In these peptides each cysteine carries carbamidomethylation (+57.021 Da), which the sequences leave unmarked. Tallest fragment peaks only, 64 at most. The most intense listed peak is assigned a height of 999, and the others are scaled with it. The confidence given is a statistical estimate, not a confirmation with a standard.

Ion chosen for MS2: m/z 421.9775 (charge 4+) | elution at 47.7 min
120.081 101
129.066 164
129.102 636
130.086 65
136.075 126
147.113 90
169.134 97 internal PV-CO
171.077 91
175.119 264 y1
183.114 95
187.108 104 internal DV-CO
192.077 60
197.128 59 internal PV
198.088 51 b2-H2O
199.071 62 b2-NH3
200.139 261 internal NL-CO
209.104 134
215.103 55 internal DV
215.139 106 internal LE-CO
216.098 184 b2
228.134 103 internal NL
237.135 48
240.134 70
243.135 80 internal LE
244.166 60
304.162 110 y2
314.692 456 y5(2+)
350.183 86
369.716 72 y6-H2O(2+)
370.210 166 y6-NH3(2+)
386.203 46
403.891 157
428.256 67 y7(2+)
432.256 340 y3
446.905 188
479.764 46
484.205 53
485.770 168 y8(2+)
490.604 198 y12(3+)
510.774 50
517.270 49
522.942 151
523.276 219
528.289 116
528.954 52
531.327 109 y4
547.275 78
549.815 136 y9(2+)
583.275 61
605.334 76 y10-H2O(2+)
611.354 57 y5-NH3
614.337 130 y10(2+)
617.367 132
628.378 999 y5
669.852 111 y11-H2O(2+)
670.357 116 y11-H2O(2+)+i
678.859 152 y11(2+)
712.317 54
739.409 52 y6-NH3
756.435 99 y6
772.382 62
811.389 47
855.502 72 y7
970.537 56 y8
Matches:
- TNLEEKDVQPVKER	99%
Molecular formula: C71H121N21O26
Mass error: +1.0 ppm
Protein match: RNA-splicing ligase RtcB homolog (v1g198406, A7RKF6)
Location: 129-142
Organism: Nematostella vectensis
Order not fixed by the main ion series: T1-N2

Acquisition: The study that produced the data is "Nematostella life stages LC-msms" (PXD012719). Species: Nematostella vectensis. Digested with trypsin. Fragmentation by HCD; spectra measured on Q Exactive.